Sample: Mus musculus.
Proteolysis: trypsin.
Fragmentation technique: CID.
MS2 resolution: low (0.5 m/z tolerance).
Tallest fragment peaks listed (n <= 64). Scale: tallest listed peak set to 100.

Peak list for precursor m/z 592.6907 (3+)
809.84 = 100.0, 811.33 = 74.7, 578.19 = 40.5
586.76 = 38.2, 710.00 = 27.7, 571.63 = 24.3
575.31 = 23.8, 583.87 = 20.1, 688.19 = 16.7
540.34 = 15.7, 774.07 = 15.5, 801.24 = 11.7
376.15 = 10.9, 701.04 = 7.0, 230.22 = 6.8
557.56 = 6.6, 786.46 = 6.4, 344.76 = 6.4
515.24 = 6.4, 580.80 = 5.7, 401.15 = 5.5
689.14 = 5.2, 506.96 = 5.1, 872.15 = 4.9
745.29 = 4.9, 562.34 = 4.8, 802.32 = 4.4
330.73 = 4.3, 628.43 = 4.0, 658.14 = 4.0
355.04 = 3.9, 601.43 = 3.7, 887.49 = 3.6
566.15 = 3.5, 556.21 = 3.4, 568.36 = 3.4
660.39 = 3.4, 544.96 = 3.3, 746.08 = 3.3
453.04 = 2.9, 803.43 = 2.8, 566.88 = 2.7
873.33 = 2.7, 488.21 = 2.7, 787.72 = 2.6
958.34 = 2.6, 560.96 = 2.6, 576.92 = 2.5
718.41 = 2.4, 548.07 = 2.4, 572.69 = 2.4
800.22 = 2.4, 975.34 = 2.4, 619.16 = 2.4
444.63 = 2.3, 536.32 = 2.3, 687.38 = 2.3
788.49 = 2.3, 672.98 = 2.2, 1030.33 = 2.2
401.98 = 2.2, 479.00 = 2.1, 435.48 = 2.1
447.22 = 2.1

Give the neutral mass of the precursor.
The expression (m/z − 1.00728) × 3 evaluates to 1775.050 Da.

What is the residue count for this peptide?
It has 12 residues.

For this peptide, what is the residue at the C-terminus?
Lysine (K)

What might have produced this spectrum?
(tmt)-GC(cam)QLIATGTLRK(tmt) 0.99

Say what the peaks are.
{"y1": 376.15, "y7": 975.34, "y7++": 488.21, "y9++": 601.43, "y11++": 745.29, "b2": 447.22, "b3": 575.31, "b4": 688.19, "b5": 801.24, "b8": 1030.33, "precursor-H2O+++": 586.76, "b4 isotope": 689.14, "b5 isotope": 802.32}